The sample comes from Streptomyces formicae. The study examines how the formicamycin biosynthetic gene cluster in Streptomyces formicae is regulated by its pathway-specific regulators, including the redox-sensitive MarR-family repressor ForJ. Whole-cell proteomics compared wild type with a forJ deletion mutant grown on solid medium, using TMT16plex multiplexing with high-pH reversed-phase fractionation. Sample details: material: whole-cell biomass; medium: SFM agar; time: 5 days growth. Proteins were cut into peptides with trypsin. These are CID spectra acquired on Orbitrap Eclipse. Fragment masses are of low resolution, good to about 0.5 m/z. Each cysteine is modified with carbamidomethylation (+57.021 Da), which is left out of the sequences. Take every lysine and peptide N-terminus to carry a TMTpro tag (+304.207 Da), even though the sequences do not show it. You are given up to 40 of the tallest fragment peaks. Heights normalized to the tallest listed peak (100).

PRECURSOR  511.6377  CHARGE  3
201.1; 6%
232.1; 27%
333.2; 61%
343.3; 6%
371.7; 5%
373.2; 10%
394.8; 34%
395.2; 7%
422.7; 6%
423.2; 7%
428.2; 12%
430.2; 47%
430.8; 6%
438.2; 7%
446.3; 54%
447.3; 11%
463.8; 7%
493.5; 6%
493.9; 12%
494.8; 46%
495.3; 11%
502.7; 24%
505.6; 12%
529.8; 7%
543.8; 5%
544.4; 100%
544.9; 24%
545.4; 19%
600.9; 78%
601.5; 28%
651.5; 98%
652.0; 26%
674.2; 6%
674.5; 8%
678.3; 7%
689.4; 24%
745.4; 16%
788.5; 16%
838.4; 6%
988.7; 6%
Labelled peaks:
232.1 → y2+ +GR
333.2 → y3+ +T
446.3 → y4+ +L
545.4 → y5+ +V
674.5 → y6+ +E
745.4 → y7+ +A
373.2 → y7++
423.2 → y8++ +V
529.8 → y10++ +DV
689.4 → b4+
788.5 → b5+ +V
394.8 → b5++
430.2 → b6++ +A
988.7 → b7+ +E
494.8 → b7++
544.4 → b8++ +V
600.9 → b9++ +L
651.5 → b10++ +T
428.2 → y4-H2O+
505.6 → precursor-H2O+++
Ranked matches:
#1 LGDVVAEVLTGR 99%
Formula: C61[13C]7H118N16[15N]2O21
Calculated monoisotopic mass: 1531.8894 Da
Backbone bonds with an ion: 8 of 11
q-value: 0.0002
Source protein: Transcriptional regulator, GntR family (KY5_1533c, A0A291Q4A6)
Location: 169-180
Residues whose order the peaks leave open: L1-G2, D3-V4, G11-R12